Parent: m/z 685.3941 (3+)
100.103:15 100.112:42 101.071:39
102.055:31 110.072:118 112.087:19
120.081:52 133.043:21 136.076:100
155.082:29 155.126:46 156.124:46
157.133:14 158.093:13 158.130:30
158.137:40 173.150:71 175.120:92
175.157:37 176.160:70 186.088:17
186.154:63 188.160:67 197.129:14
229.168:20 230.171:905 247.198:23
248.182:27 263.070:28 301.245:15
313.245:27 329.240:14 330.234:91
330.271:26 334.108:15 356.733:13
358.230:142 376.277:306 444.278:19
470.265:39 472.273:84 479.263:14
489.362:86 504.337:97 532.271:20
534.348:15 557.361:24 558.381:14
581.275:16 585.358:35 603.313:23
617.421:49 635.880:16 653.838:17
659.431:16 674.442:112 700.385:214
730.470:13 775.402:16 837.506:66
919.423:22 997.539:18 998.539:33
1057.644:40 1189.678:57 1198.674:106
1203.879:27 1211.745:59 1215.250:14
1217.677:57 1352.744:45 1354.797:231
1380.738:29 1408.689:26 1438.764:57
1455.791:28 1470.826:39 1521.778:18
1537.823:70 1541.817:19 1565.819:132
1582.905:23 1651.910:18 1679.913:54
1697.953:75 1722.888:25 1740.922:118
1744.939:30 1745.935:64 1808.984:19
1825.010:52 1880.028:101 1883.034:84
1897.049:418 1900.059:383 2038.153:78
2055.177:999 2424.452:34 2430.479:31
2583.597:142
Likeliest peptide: (tmt)-QNLDK(tmt)C(cam)YGQIK(tmt)
Probability correct: 0.99
Close rivals: n/a
Calculated mass: 2053.1599 Da
Backbone bonds with an ion: 10 of 10
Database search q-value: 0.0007
Neutral mass: 2053.160 Da
Fragment ions: imm(Q) (101.071); imm(C(cam)) (133.043); imm(Y) (136.076); whole tag (230.171); a1 (330.234); b1 (358.230); y1 (376.277); a2 (444.278); b2 (472.273); y2 (489.362); a3 (557.361); b3 (585.358); y3 (617.421); y4 (674.442); b4 (700.385); y5 (837.506); y6 (997.539); b5 (1057.644); a6 (1189.678); b6 (1217.677); a7 (1352.744); y7 (1354.797); b7 (1380.738); a9 (1537.823); b9 (1565.819); y9 (1582.905); y10-NH3 (1679.913)

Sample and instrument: Species of origin: Homo sapiens. Sample details: strain: iPSC line with NKX2-1 GFP and SFTPC tdTomato reporters; material: iPSC-derived alveolar epithelial type 2 cells; genotype: doxycycline-inducible KRAS G12D in AAVS1; extract: whole proteome; tmt mix: doxycycline vs vehicle. The proteins underwent trypsin digestion. The instrument used was Q Exactive HF-X. The software merged each recognised isotope cluster into one peak at charge 1.